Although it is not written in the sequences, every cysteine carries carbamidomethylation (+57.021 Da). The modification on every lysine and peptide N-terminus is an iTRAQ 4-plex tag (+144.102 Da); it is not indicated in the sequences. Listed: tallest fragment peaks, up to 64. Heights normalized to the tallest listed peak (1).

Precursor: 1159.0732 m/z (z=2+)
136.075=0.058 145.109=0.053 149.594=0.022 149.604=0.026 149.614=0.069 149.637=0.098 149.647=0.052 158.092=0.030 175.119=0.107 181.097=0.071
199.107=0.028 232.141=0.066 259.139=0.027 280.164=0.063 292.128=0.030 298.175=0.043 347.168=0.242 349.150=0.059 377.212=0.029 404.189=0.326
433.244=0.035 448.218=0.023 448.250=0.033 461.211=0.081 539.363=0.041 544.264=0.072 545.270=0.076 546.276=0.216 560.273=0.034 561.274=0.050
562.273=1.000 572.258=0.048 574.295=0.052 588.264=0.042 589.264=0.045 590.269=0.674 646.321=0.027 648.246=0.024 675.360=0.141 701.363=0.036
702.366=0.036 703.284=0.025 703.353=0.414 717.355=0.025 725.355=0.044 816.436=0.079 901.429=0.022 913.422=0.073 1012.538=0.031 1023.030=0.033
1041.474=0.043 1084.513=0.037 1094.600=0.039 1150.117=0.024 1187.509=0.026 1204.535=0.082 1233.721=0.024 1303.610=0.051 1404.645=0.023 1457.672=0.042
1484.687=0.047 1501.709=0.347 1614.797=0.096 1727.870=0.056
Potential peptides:
#1 SN(deam)GWILPTVYQGMYNATTR - almost certain
Modified residues: deamidation on N2
Chemical formula: C101[13C]3H157N26[15N]O31S
Calculated mass: 2316.1331 Da
Precursor mass error: -0.5 ppm
Bond coverage: 15 of 18
Protein's organism: Mus musculus
Observed mass: 2316.132 Da
Identified fragments: 136.08 (imm Y), 145.11 (cleaved tag), 158.09 (y1-NH3), 175.12 (y1), 181.10 (internal-PT-H2O), 199.11 (internal-PT), 232.14 (b1), 259.14 (y2-NH3), 280.16 (internal-PTV-H2O), 292.13 (internal-YQ), 298.18 (internal-PTV), 347.17 (b2), 349.15 (internal-YQG), 377.21 (y3), 404.19 (b3), 448.22 (internal-VYQG), 448.25 (y4), 545.27 (y5-NH3), 562.27 (a4), 572.26 (b4-H2O), 590.27 (b4), 646.32 (internal-PTVYQG), 675.36 (a5), 703.35 (b5), 725.36 (y6), 816.44 (b6), 913.42 (y8), 1041.47 (y9), 1187.51 (y10-NH3), 1204.54 (y10), 1303.61 (y11), 1404.65 (y12), 1484.69 (y13-NH3), 1501.71 (y13), 1614.80 (y14), 1727.87 (y15)

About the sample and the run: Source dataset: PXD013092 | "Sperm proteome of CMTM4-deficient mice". Sampled organism(s): Mus musculus. Sample conditions: material: sperm; itraq mix: Cmtm4 knockout and wild type. Proteins were cut into peptides with trypsin. Instrument used: Q Exactive.